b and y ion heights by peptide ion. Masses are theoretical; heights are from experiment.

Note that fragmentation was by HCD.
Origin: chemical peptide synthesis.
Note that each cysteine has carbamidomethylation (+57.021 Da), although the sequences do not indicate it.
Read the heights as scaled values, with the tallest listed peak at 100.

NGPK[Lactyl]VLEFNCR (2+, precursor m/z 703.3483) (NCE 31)
172.072 = 14 (b2)
175.119 = 100 (y1)
269.124 = 28 (b3)
419.697 = 1 (y6²⁺)
469.241 = 15 (b4)
479.256 = 7 (b8²⁺)
536.277 = 2 (b9²⁺)
569.290 = 1 (y8²⁺)
596.261 = 3 (y4)
617.816 = 2 (y9²⁺)
646.327 = 39 (y10²⁺)
681.393 = 2 (b6)
810.436 = 1 (b7)
957.504 = 10 (b8)
1071.547 = 2 (b9)
1234.625 = 1 (y9)
1291.646 = 10 (y10)

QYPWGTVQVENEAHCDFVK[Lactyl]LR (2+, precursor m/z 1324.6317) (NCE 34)
175.119 = 62 (y1)
288.203 = 21 (y2)
389.182 = 16 (b3)
488.319 = 38 (y3)
587.388 = 21 (y4)
734.456 = 100 (y5)
849.483 = 26 (y6)
1260.602 = 12 (y20²⁺)

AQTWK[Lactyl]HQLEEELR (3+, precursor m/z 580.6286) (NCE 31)
175.119 = 95 (y1)
200.103 = 89 (b2)
288.203 = 78 (y2)
301.151 = 28 (b3)
417.246 = 15 (y3)
458.740 = 1 (y7²⁺)
527.270 = 70 (y8²⁺)
533.277 = 6 (b8²⁺)
546.288 = 29 (y4)
627.328 = 62 (y9²⁺)
675.331 = 42 (y5)
720.367 = 26 (y10²⁺)
770.891 = 100 (y11²⁺)
783.383 = 3 (b12²⁺)
788.415 = 49 (y6)
824.405 = 5 (b6)
916.473 = 61 (y7)
952.464 = 1 (b7)
1053.532 = 38 (y8)
1065.548 = 1 (b8)
1253.648 = 8 (y9)

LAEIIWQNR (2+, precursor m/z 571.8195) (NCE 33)
175.119 = 8 (y1)
185.128 = 55 (b2)
289.162 = 8 (y2)
302.154 = 2 (y4²⁺)
314.171 = 65 (b3)
358.696 = 3 (y5²⁺)
415.238 = 1 (y6²⁺)
417.220 = 23 (y3)
427.255 = 16 (b4)
540.339 = 1 (b5)
603.300 = 99 (y4)
716.384 = 100 (y5)
726.419 = 1 (b6)
829.468 = 49 (y6)
854.477 = 1 (b7)
958.510 = 56 (y7)
1029.548 = 26 (y8)

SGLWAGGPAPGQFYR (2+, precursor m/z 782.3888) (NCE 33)
145.061 = 2 (b2)
175.119 = 10 (y1)
258.145 = 13 (b3)
338.182 = 4 (y2)
444.224 = 11 (b4)
485.251 = 3 (y3)
515.261 = 13 (b5)
572.283 = 3 (b6)
629.304 = 3 (b7)
670.331 = 3 (y5)
767.383 = 37 (y6)
797.394 = 1 (b9)
838.421 = 4 (y7)
894.447 = 1 (b10)
935.473 = 44 (y8)
992.495 = 30 (y9)
1049.516 = 100 (y10)
1120.553 = 68 (y11)
1306.633 = 9 (y12)

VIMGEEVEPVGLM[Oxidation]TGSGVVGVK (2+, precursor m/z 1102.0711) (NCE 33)
147.113 = 31 (y1)
213.160 = 59 (b2)
303.203 = 46 (y3)
401.222 = 16 (b4)
402.271 = 53 (y4)
501.340 = 10 (y5)
530.264 = 14 (b5)
558.361 = 36 (y6)
645.393 = 17 (y7)
658.866 = 14 (y14²⁺)
659.307 = 49 (b6)
702.414 = 33 (y8)
803.462 = 37 (y9)
950.498 = 19 (y10)
1120.603 = 53 (y12)
1219.672 = 8 (y13)
1316.724 = 100 (y14)
1445.767 = 19 (y15)

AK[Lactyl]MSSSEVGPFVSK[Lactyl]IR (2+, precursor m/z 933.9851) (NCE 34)
175.119 = 47 (y1)
272.160 = 61 (b2)
288.203 = 7 (y2)
403.201 = 20 (b3)
488.319 = 4 (y3)
575.351 = 25 (y4)
918.541 = 33 (y7)
975.562 = 100 (y8)
1074.631 = 32 (y9)
1203.673 = 18 (y10)
1290.705 = 27 (y11)
1377.737 = 22 (y12)
1464.769 = 38 (y13)
1595.810 = 30 (y14)

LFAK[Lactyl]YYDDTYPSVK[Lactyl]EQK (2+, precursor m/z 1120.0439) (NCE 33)
147.113 = 5 (y1)
261.160 = 30 (b2)
275.171 = 9 (y2)
332.197 = 8 (b3)
404.214 = 8 (y3)
532.313 = 11 (b4)
604.330 = 44 (y4)
695.376 = 5 (b5)
703.398 = 7 (y5)
790.430 = 7 (y6)
858.440 = 3 (b6)
887.483 = 100 (y7)
1050.547 = 16 (y8)
1151.594 = 13 (y9)
1266.621 = 11 (y10)
1381.648 = 14 (y11)
1544.712 = 16 (y12)
1707.775 = 10 (y13)

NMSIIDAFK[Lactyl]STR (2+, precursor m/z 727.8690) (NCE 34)
175.119 = 16 (y1)
246.091 = 53 (b2)
276.167 = 3 (y2)
333.123 = 17 (b3)
363.199 = 11 (y3)
446.207 = 3 (b4)
563.315 = 11 (y4)
710.383 = 19 (y5)
781.420 = 55 (y6)
896.447 = 77 (y7)
1009.531 = 100 (y8)
1122.615 = 36 (y9)
1209.647 = 79 (y10)

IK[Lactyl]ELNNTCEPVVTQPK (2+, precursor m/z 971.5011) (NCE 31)
147.113 = 23 (y1)
244.166 = 81 (y2)
314.207 = 100 (b2)
372.224 = 16 (y3)
443.250 = 94 (b3)
449.256 = 2 (y8²⁺)
473.272 = 38 (y4)
556.334 = 20 (b4)
572.340 = 22 (y5)
670.377 = 11 (b5)
671.409 = 2 (y6)
768.461 = 48 (y7)
784.420 = 7 (b6)
814.901 = 1 (y14²⁺)
849.922 = 1 (b14²⁺)
885.468 = 9 (b7)
897.504 = 5 (y8)
914.959 = 1 (y15²⁺)
1271.594 = 1 (b10)
1386.668 = 1 (y12)

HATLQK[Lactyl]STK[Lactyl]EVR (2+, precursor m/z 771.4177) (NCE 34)
175.119 = 13 (y1)
209.103 = 100 (b2)
274.187 = 15 (y2)
310.151 = 18 (b3)
403.230 = 3 (y3)
423.235 = 6 (b4)
551.294 = 8 (b5)
603.346 = 3 (y4)
704.394 = 9 (y5)
751.410 = 4 (b6)
791.426 = 26 (y6)
991.542 = 31 (y7)
1119.600 = 35 (y8)
1232.684 = 35 (y9)
1268.648 = 5 (b10)
1333.732 = 96 (y10)
1367.717 = 2 (b11)
1404.769 = 38 (y11)